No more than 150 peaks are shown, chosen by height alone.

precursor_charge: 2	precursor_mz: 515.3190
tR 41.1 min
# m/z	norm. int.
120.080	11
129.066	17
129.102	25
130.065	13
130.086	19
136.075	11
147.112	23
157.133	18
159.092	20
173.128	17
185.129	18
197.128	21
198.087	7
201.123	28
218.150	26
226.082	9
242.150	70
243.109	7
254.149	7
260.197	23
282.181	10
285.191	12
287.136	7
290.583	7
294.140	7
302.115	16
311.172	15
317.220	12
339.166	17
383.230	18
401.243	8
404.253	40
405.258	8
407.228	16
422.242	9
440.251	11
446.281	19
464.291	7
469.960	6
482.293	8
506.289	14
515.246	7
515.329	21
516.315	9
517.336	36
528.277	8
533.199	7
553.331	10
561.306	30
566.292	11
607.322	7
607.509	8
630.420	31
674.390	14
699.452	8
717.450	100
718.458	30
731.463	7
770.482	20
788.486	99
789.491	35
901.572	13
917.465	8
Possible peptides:
1. GALASLLSVAK: high, 99%
Elemental formula: C46H84N12O14
Calculated mass: 1028.6230 Da
Precursor mass error: +0.4 ppm
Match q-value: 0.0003
Precursor neutral mass: 1028.623 Da
Order not shown by the fragments: G1-A2
Annotated peaks: 717.450 (y(7)), 788.486 (y(8)), 242.150 (b(3)), 404.253 (y(4)), 517.336 (y(5)), 789.491 (y(8) isotope), 630.420 (y(6)), 718.458 (y(7) isotope), 201.123 (y(2)-17), 218.150 (y(2)), 129.102 (y(1)-18), 147.112 (y(1)), 770.482 (y(8)-18), 130.086 (y(1)-17), 157.133 (internal-AL-28), 185.129 (internal-AL), 129.066 (b(2)), 901.572 (y(9)), 317.220 (y(3)), 401.243 (internal-SLLS), 405.258 (y(4) isotope)

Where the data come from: Enzyme used for proteolysis: trypsin. MS/MS on Q Exactive HF, fragmentation by HCD.